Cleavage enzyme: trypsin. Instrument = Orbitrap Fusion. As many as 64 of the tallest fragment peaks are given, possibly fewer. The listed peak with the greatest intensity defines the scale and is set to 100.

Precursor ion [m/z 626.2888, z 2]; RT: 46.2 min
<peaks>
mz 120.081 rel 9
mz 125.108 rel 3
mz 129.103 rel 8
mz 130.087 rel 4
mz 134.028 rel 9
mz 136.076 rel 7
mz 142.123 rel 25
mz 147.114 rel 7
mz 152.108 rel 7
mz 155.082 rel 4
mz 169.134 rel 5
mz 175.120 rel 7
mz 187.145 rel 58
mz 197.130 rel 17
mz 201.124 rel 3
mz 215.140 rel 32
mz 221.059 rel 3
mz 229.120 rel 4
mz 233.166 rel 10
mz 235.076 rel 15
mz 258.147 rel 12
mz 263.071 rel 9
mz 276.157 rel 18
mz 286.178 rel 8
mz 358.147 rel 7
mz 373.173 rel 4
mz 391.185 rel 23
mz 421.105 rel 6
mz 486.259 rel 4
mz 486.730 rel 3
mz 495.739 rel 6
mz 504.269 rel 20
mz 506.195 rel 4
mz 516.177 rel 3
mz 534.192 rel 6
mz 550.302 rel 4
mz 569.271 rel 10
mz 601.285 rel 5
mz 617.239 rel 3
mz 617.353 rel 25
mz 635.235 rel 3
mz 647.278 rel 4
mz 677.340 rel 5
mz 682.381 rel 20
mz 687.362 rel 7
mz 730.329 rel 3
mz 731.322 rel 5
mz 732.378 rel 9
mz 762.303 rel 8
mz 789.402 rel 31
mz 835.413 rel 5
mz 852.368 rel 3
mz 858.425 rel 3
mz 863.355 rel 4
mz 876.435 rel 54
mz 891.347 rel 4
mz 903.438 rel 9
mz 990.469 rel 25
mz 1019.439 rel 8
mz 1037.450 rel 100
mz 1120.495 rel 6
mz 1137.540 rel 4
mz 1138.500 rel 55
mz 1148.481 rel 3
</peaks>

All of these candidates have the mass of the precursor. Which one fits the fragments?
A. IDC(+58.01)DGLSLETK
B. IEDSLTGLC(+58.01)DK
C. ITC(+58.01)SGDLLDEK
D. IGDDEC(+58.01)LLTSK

Selected: C, ITC(+58.01)SGDLLDEK.

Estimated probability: 90%
Peak identities:
* 129.103 = y1-H2O
* 130.087 = y1-NH3
* 147.114 = y1
* 187.145 = a2
* 197.130 = b2-H2O
* 201.124 = DL-CO internal
* 215.140 = b2
* 229.120 = DL internal
* 235.076 = TC(+58.01)-CO internal
* 258.147 = y2-H2O
* 263.071 = TC(+58.01) internal
* 276.157 = y2
* 358.147 = b3-H2O
* 373.173 = y3-H2O
* 391.185 = y3
* 421.105 = C(+58.01)SGD internal
* 486.259 = y4-H2O
* 504.269 = y4
* 617.353 = y5
* 635.235 = b6
* 732.378 = y6
* 789.402 = y7
* 858.425 = y8-H2O
* 876.435 = y8
* 1019.439 = y9-H2O
* 1037.450 = y9
* 1120.495 = y10-H2O
* 1138.500 = y10